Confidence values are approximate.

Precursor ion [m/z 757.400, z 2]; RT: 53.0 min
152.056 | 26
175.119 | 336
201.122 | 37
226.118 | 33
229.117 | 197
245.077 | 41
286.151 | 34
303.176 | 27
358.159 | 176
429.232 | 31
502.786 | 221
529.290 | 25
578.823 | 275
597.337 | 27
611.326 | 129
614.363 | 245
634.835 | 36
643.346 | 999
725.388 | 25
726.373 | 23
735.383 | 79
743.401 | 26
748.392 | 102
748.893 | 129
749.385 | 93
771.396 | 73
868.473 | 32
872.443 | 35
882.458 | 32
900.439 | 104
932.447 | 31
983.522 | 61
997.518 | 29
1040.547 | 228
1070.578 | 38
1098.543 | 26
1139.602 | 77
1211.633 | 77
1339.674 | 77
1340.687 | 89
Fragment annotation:
175.119 y1
303.176 y2
614.363 y5
743.401 y6
529.290 y9^2+
578.823 y10^2+
643.346 y11^2+
229.117 b2
358.159 b3
771.396 b7
900.439 b8
1098.543 b10
1211.633 b11
1339.674 b12
286.151 y2-17
597.337 y5-17
725.388 y6-18
726.373 y6-17
983.522 y8-17
1040.547 y9-17
1139.602 y10-17
634.835 y11-17^2+
201.122 a2
872.443 a8
748.392 precursor-18^2+
748.893 precursor-17^2+
245.077 int. DE
1340.687 b12 isotope
Match: IDEVGTREPTIQR, probability 0.99
Modified residues: none
Elemental formula: C63H108N20O23
Cleavages seen: 8 of 12
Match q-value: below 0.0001
Protein: Protein translocase subunit SecD (secD, Q5LR11)
Protein's organism: Ruegeria pomeroyi
Measured neutral mass: 1512.785 Da
Residues whose order the peaks leave open: I1-D2, G5-R7, P9-T10

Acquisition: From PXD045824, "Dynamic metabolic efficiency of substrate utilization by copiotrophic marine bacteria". Organisms in this study: Alteromonas macleodii and Ruegeria pomeroyi DSS-3. Sample conditions: strain: DSS-3; material: cells; medium: acetate. Proteins were digested with trypsin. Note that the instrument was Orbitrap Fusion.